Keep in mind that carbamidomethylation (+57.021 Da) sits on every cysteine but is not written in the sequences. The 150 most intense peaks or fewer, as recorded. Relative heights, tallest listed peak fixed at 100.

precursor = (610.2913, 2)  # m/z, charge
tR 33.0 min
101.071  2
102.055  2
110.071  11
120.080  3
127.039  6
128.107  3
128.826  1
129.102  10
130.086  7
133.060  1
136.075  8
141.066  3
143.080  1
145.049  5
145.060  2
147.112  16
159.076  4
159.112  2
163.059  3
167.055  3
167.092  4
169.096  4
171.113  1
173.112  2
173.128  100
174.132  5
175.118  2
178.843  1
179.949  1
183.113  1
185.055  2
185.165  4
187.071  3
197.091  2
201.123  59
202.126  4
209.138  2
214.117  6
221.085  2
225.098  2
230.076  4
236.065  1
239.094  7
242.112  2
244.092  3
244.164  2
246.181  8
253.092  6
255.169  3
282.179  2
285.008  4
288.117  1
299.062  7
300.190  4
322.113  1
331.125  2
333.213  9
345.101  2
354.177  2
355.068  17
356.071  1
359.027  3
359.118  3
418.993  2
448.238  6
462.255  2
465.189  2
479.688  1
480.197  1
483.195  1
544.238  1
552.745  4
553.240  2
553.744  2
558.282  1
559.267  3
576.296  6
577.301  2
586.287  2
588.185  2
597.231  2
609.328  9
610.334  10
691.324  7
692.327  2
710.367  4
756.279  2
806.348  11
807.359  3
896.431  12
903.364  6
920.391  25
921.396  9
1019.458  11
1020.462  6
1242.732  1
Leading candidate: SLVNDDQDSVK
Probability: 99%
Formula: C49H82N14O22
Theoretical neutral mass: 1218.5728 Da
Mass error: -3.9 ppm
Backbone bonds with an ion: 9 of 10
Order not fixed by the main ion series: S1-L2
Peak assignments: {"147.112": "y1", "246.181": "y2", "333.213": "y3", "448.238": "y4", "576.296": "y5", "691.324": "y6", "806.348": "y7", "920.391": "y8", "1019.458": "y9", "201.123": "b2", "300.190": "b3", "129.102": "y1-18", "130.086": "y1-17", "558.282": "y5-18", "559.267": "y5-17", "903.364": "y8-17", "183.113": "b2-18", "282.179": "b3-18", "173.128": "a2", "214.117": "internal-VN", "230.076": "internal-ND", "244.092": "internal-DQ", "331.125": "internal-QDS", "345.101": "internal-NDD", "359.118": "internal-DDQ", "101.071": "imm Q", "174.132": "a2 M+1", "202.126": "b2 M+1", "577.301": "y5 M+1", "692.327": "y6 M+1", "921.396": "y8 M+1", "1020.462": "y9 M+1"}

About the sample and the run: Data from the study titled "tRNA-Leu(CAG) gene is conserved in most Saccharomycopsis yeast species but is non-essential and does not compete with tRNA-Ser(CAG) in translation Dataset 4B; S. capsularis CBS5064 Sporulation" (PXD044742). The biological material was derived from Saccharomycopsis capsularis. Sample conditions: strain: CBS 5064; material: cells; treatment: sporulation conditions; medium: YM agar; time: 24 days at 25 °C. Proteins were digested with trypsin. Peptides were fragmented with HCD and the spectra were recorded on Q Exactive.